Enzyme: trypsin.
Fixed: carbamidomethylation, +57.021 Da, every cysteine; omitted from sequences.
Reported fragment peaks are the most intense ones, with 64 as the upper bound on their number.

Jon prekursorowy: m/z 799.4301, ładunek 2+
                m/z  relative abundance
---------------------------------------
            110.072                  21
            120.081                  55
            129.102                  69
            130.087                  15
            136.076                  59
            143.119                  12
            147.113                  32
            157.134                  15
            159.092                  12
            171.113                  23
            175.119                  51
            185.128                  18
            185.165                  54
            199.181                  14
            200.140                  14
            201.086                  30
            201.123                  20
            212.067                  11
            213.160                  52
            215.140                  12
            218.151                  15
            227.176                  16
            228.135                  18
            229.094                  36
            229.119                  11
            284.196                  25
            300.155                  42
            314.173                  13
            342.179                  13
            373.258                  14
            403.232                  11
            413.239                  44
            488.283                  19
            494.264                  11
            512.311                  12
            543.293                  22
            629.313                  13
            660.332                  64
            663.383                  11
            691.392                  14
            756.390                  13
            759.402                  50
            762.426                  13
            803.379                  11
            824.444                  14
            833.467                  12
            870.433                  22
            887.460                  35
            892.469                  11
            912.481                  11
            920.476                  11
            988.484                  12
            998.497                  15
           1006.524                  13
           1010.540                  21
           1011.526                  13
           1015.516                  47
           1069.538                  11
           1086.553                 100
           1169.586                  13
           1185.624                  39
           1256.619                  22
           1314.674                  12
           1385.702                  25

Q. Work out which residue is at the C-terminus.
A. Arginine (R).

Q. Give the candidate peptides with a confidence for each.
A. LVAEVAQQVGDDVVR
Estimated confidence: almost certain
Other contenders: -

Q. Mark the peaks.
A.
* 175.119 = y(1) +R
* 373.258 = y(3) +VV
* 488.283 = y(4) +D
* 660.332 = y(6) +GD
* 759.402 = y(7) +V
* 887.460 = y(8) +Q
* 1015.516 = y(9) +Q
* 1086.553 = y(10) +A
* 1185.624 = y(11) +V
* 1314.674 = y(12) +E
* 1385.702 = y(13) +A
* 213.160 = b(2) +LV
* 284.196 = b(3) +A
* 413.239 = b(4) +E
* 512.311 = b(5) +V
* 870.433 = y(8)-NH3
* 998.497 = y(9)-NH3
* 1069.538 = y(10)-NH3
* 185.165 = a(2)
* 143.119 = internal VA-CO
* 171.113 = internal VA
* 200.140 = internal QV-CO
* 201.086 = internal AE
* 201.123 = internal EV-CO
* 228.135 = internal QV
* 229.119 = internal EV
* 300.155 = internal VAE
* 314.173 = internal DVV

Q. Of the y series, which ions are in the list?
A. y1, y3, y4, y6, y7, y8, y9, y10, y11, y12 and y13.

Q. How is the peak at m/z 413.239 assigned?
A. mz=413.239; ion=b(4); description=the first 4 residues (LVAE), charge 1+

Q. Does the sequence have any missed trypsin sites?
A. Missed sites: 0.

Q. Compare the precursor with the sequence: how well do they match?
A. The computed m/z is 799.4308; the error is therefore -0.9 ppm.